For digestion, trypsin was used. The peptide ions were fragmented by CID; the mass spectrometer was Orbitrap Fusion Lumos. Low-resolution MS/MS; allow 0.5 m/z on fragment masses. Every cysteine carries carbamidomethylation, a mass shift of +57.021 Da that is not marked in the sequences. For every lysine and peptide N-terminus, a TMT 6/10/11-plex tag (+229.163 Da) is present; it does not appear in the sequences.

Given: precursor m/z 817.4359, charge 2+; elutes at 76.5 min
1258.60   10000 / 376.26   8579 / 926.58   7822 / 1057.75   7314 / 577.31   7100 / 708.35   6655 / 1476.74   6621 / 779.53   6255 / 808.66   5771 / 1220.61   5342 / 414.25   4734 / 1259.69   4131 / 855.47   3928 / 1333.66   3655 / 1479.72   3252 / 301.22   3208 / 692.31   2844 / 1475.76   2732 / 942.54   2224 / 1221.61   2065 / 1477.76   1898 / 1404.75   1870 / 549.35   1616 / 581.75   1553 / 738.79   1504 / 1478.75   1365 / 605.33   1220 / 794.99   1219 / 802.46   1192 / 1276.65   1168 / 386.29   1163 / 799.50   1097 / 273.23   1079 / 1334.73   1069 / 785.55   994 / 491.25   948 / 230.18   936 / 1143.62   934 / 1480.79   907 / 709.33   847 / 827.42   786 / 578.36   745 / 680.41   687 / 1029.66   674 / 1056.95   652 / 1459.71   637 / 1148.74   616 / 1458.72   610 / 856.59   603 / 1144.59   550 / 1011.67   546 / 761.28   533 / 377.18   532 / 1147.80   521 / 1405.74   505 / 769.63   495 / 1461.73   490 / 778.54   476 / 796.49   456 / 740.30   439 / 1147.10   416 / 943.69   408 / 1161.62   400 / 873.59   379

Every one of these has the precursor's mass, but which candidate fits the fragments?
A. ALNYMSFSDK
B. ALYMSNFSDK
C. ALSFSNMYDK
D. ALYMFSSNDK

Candidate D.

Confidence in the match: 99%
Interpreted peaks: a1 273.23 | b1 301.22 | y1 376.26 | y1 iso1 377.18 | a2 386.29 | b2 414.25 | y2 491.25 | a3 549.35 | b3 577.31 | b3 iso1 578.36 | y3 605.33 | a4 680.41 | y4 692.31 | b4 708.35 | b4 iso1 709.33 | y5-18 761.28 | y5 779.53 | precursor-18(2+) 808.66 | a5 827.42 | b5 855.47 | b5 iso1 856.59 | y6 926.58 | b6 942.54 | b6 iso1 943.69 | b7-18 1011.67 | b7 1029.66 | y7 1057.75 | b8 1143.62 | b8 iso1 1144.59 | y8 1220.61 | y8 iso1 1221.61 | b9 1258.60 | b9 iso1 1259.69 | y9 1333.66 | y9 iso1 1334.73